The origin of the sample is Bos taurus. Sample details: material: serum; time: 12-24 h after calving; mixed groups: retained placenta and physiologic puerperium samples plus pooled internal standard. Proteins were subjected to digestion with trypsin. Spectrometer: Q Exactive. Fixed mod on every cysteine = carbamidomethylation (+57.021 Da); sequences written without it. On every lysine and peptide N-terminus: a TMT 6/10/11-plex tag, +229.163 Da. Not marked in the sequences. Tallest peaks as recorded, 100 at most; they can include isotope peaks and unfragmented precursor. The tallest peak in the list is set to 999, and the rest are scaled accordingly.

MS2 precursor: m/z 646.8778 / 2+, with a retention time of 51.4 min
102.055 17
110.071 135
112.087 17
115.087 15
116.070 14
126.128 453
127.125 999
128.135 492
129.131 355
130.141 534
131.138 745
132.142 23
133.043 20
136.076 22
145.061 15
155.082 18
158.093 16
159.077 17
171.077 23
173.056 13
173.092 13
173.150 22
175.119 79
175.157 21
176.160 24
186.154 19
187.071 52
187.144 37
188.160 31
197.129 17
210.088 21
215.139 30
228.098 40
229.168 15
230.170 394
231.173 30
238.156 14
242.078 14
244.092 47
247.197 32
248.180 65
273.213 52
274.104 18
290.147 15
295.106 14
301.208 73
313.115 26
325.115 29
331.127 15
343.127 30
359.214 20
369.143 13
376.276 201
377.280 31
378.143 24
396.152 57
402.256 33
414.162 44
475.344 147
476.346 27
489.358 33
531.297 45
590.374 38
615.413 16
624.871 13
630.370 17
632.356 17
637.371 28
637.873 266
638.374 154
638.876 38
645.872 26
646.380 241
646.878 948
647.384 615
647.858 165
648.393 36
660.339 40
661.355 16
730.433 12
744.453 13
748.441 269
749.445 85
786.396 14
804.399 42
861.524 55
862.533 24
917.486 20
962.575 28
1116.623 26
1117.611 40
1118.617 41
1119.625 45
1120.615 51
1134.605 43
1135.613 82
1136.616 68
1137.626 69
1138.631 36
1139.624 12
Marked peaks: 376.276 y1 +K, 301.208 b1 +A, 402.256 b2 +T, 917.486 b7, 273.213 a1, 637.873 prec-H2O++, 646.878 prec++, 102.055 imm E, 230.170 intact tag, 126.128 reporter, 127.125 reporter, 128.135 reporter, 129.131 reporter, 130.141 reporter, 131.138 reporter, 132.142 reporter isotope, 231.173 intact tag isotope, 377.280 y1 isotope, 638.374 prec-H2O++ isotope, 638.876 prec-H2O++ 2nd isotope, 647.384 prec++ isotope
ID: ATTGN(+0.98)LEK
Est. probability: 0.30
Other candidates: none
Observed mass: 1291.741 Da